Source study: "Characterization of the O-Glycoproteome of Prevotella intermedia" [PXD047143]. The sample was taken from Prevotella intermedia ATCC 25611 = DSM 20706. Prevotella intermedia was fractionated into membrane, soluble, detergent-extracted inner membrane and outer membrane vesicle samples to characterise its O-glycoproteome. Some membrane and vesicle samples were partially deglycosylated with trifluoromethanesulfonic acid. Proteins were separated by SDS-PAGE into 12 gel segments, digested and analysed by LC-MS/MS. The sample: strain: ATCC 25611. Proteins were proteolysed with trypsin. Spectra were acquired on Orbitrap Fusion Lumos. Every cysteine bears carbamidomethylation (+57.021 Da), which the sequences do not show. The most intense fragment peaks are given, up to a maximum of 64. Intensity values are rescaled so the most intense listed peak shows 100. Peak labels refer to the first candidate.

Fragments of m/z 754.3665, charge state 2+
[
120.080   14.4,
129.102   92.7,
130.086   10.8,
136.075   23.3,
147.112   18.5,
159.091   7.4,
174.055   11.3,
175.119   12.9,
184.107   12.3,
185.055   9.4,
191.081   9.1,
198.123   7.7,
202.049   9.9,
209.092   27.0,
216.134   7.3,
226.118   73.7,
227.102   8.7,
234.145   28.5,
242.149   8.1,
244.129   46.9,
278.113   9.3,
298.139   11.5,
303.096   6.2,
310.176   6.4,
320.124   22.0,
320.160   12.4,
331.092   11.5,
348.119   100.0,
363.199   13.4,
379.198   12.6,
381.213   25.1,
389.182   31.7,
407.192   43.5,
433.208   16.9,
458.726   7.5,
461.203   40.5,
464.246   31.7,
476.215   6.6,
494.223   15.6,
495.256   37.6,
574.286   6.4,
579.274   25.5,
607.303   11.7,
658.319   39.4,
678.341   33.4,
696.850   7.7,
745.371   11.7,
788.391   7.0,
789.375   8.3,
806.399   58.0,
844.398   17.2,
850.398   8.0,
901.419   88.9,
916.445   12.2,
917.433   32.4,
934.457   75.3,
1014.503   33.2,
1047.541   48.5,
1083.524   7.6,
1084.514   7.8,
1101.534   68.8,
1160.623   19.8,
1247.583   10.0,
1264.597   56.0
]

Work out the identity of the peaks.
y1-H2O = 129.102; y7 = 901.419; b2-H2O = 226.118; y9 = 1101.534; y10 = 1264.597; b2 = 244.129; b3 = 407.192; y5 = 658.319; y4 = 495.256; y8 = 1014.503; b3-H2O = 389.182; y2 = 234.145; y3 = 381.213; imm Y = 136.075; y1 = 147.112; y6 = 844.398; b4 = 494.223; imm F = 120.080; y3-H2O = 363.199; a3 = 379.198; b5 = 607.303; y1-NH3 = 130.086; internal YN = 278.113; b2-NH3 = 227.102; y9-NH3 = 1084.514; y11 2+ = 696.850; y9-H2O = 1083.524; imm W = 159.091; a2 = 216.134; b4-H2O = 476.215

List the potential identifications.
1. DKYSLGWYNFSK, high, 99%

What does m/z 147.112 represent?
m/z 147.112 = y1; the last residue (K), charge 1+.

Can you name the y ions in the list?
y1, y2, y3, y4, y5, y6, y7, y8, y9, y10 and y11.

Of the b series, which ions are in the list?
b2, b3, b4 and b5.

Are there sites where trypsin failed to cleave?
1 skipped, after K2.